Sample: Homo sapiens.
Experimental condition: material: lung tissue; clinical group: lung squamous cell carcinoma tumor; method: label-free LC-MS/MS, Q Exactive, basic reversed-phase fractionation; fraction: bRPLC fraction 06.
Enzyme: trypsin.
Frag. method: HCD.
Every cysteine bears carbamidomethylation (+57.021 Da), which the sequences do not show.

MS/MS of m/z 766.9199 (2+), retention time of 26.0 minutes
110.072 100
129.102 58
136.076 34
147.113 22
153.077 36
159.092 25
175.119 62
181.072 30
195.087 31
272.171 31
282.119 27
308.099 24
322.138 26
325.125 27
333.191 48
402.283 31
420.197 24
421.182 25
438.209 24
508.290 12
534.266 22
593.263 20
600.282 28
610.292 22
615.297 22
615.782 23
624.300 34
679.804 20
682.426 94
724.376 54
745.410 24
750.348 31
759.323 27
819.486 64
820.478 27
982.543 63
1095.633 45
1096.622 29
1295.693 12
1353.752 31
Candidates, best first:
1. (carb)-HGSIIYHPSLLPR	0.50
2. (carb)-HGSIIYHPSILPR	0.50
The sequence fits with Ile and with Leu.
Identified fragments (first sequence):
110.072 100 H immonium
129.102 58 unassigned
136.076 34 Y immonium
147.113 22 unassigned
153.077 36 a1
159.092 25 unassigned
175.119 62 y1
181.072 30 b1
195.087 31 unassigned
272.171 31 y2
282.119 27 unassigned
308.099 24 unassigned
322.138 26 unassigned
325.125 27 b3
333.191 48 unassigned
402.283 31 unassigned
420.197 24 b4-H2O
421.182 25 unassigned
438.209 24 b4
508.290 12 unassigned
534.266 22 unassigned
593.263 20 unassigned
600.282 28 unassigned
610.292 22 unassigned
615.297 22 unassigned
615.782 23 unassigned
624.300 34 unassigned
679.804 20 unassigned
682.426 94 y6
724.376 54 unassigned
745.410 24 unassigned
750.348 31 unassigned
759.323 27 unassigned
819.486 64 y7
820.478 27 unassigned
982.543 63 y8
1095.633 45 y9
1096.622 29 unassigned
1295.693 12 unassigned
1353.752 31 unassigned